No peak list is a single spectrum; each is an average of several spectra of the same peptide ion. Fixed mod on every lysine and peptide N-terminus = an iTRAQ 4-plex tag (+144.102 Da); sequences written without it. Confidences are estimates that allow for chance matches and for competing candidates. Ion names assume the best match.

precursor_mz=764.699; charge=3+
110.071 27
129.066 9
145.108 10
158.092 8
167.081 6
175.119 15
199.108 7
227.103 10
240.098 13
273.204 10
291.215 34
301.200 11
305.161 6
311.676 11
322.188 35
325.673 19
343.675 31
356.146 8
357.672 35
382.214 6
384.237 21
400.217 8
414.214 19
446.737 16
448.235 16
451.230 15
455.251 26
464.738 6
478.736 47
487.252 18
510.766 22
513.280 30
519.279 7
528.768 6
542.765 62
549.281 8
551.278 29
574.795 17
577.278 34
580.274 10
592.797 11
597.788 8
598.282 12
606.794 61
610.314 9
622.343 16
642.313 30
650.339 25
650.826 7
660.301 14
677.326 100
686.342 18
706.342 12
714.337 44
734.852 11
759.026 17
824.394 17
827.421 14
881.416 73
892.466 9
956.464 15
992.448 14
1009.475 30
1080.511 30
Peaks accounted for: 175.119 = y1 +R, 322.188 = y2 +F, 451.230 = y3 +E, 580.274 = y4 +E, 677.326 = y5 +P, 824.394 = y6 +F, 881.416 = y7 +G, 1009.475 = y8 +Q, 1080.511 = y9 +A, 301.200 = b2 +GV, 448.235 = b3 +M[+15.9949], 577.278 = b4 +E, 714.337 = b5 +H, 357.672 = b5^2, 827.421 = b6 +L, 414.214 = b6^2, 956.464 = b7 +E, 478.736 = b7^2, 542.765 = b8^2 +Q, 606.794 = b9^2 +Q, 642.313 = b10^2 +A, 706.342 = b11^2 +Q, 734.852 = b12^2 +G, 158.092 = y1-NH3, 305.161 = y2-NH3, 660.301 = y5-NH3, 992.448 = y8-NH3, 384.237 = b3-CH4SO, 513.280 = b4-CH4SO, 650.339 = b5-CH4SO, 892.466 = b7-CH4SO, 597.788 = b9-H2O^2, 598.282 = b9-NH3^2, 273.204 = a2, 549.281 = a4, 686.342 = a5, 759.026 = precursor-NH3^3, 199.108 = int(PE-CO), 227.103 = int(PE), 356.146 = int(PEE), 110.071 = imm H, 145.108 = whole tag
Call: GVM[+15.9949]EHLEQQAQGFPEEFR (very high)
Elemental formula: C97[13C]3H150N27[15N]O32S
Backbone bonds with an ion: 16 of 17

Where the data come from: This one is from Plasmodium falciparum. Note that fragmentation was by HCD.